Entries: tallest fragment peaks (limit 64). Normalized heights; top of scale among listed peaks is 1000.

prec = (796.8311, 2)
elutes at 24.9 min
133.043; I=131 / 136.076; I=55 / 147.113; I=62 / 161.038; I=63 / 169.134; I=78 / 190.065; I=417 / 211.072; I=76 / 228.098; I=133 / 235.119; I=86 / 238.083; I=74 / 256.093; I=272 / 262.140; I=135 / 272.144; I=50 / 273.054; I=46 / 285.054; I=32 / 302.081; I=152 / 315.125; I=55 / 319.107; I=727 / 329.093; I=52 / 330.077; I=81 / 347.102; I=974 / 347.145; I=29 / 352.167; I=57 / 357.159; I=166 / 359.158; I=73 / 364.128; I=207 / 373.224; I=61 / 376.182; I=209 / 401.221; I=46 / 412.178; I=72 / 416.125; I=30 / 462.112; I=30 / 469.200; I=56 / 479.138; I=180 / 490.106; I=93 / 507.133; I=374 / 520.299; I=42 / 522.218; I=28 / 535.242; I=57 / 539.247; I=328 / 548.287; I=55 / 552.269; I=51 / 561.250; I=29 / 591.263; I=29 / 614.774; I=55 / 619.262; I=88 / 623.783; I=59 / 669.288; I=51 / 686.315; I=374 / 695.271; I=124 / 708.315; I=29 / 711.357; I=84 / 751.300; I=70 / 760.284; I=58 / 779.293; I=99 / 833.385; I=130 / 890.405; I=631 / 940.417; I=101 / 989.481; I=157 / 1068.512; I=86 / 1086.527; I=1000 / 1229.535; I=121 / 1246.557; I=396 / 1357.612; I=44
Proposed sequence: (+57.02)-C(+57.02)EC(+57.02)PVGFFYNDK
ID confidence: 65%
Could also be: C(+57.02)E(+57.02)C(+57.02)PVGFFYNDK - 25%
The peaks do not settle the modification site.
From protein: Fibrillin-1 (FBN1, P35555)
Matched peaks (top candidate):
- 133.043: imm C(cam)
- 136.076: imm Y
- 147.113: y1
- 190.065: a1
- 262.140: y2
- 319.107: a2
- 329.093: b2-H2O
- 347.102: b2
- 352.167: GFF internal
- 357.159: C(+57.02)PV internal
- 359.158: y3-NH3
- 376.182: y3
- 401.221: PVGF internal
- 479.138: a3
- 507.133: b3
- 522.218: y4-NH3
- 539.247: y4
- 548.287: PVGFF internal
- 614.774: y10-H2O^2
- 623.783: y10^2
- 669.288: y5-NH3
- 686.315: y5
- 833.385: y6
- 890.405: y7
- 989.481: y8
- 1068.512: y9-H2O
- 1086.527: y9
- 1229.535: y10-NH3
- 1246.557: y10

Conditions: Species of origin: Homo sapiens. Sample details: strain: HEK293T; material: recombinant protein purified from conditioned medium; genotype: wild type; protein: FBN1 C-terminal fragment. Proteolysis: trypsin. Instrument: Q Exactive, HCD.